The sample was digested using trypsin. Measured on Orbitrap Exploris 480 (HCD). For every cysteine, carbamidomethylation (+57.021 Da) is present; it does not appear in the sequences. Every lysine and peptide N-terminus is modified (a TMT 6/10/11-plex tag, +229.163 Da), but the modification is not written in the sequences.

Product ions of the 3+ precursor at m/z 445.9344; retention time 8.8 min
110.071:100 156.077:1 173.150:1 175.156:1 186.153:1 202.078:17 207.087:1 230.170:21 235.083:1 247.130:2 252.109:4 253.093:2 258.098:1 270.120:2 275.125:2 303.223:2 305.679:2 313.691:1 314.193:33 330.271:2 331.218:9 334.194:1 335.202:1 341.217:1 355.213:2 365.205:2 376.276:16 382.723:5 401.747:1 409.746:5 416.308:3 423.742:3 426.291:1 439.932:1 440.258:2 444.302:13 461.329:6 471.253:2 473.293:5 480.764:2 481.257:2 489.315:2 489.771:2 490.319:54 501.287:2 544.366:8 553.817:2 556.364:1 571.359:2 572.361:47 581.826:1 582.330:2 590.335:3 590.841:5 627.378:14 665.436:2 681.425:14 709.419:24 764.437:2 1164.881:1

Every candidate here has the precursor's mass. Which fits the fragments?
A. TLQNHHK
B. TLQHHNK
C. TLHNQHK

TLQHHNK, listed as B. How many b and y ions match? 7 for A, 13 for B and 4 for C.

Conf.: firm, 99%
Identified fragments: y1 +K (376.28) | y2 +N (490.32) | y3 +H (627.38) | y3++ (314.19) | y4 +H (764.44) | y4++ (382.72) | b1 +T (331.22) | b2 +L (444.30) | b3 +Q (572.36) | b4 +H (709.42) | b4++ (355.21) | b5++ +H (423.74) | b6++ +N (480.76) | y2-NH3 (473.29) | y3-NH3++ (305.68) | b2-H2O (426.29) | a1 (303.22) | a2 (416.31) | a3 (544.37) | a4 (681.43) | precursor-H2O+++ (439.93) | precursor-NH3+++ (440.26) | internal HH-CO (247.13) | internal HN (252.11) | internal HH (275.13) | Imm-H (110.07) | tag ion (230.17)